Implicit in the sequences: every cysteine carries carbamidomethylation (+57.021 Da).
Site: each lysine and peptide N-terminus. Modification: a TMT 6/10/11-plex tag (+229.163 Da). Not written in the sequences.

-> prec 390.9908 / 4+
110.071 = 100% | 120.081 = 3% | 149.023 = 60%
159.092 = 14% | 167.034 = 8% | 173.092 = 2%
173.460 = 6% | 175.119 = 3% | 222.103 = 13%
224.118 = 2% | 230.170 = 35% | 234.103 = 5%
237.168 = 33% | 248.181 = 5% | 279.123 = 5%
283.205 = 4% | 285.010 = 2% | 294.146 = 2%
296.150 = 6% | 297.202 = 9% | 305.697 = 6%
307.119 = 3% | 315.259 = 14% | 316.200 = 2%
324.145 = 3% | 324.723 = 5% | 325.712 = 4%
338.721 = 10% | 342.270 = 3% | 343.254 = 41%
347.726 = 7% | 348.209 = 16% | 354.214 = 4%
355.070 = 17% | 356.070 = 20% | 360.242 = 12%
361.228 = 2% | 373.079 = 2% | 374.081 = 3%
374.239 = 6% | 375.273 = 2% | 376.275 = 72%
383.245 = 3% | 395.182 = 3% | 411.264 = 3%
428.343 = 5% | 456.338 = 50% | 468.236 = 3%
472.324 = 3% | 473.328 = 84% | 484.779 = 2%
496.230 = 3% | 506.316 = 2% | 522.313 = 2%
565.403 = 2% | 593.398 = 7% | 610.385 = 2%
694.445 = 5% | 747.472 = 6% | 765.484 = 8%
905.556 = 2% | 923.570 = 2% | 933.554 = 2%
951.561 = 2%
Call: ILHTAWHPK
Probability: 0.99
Mods: only the fixed ones
Precursor error: -0.1 ppm
Bond coverage: 8 of 8
Protein's organism: Homo sapiens
Precursor neutral mass: 1559.934 Da
Stretches of unproven order: none
Annotation: 376.275 = y1, 473.328 = y2, 237.168 = y2(2+), 610.385 = y3, 305.697 = y3(2+), 484.779 = y6(2+), 343.254 = b1, 456.338 = b2, 593.398 = b3, 297.202 = b3(2+), 694.445 = b4, 347.726 = b4(2+), 765.484 = b5, 383.245 = b5(2+), 951.561 = b6, 338.721 = b4-H2O(2+), 747.472 = b5-H2O, 374.239 = b5-H2O(2+), 933.554 = b6-H2O, 315.259 = a1, 428.343 = a2, 565.403 = a3, 923.570 = a6, 173.092 = internal-TA, 296.150 = internal-WH-CO, 324.145 = internal-WH, 395.182 = internal-AWH, 496.230 = internal-HTAW, 110.071 = Imm-H, 159.092 = Imm-W, 230.170 = whole tag

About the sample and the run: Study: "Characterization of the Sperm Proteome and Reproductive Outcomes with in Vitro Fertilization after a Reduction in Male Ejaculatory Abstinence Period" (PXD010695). Taxon: Homo sapiens. Recorded for this sample: material: sperm from semen; clinical group: normal. Proteins were digested with trypsin. The mass spectrometer used was Orbitrap Fusion, with HCD as the fragmentation method.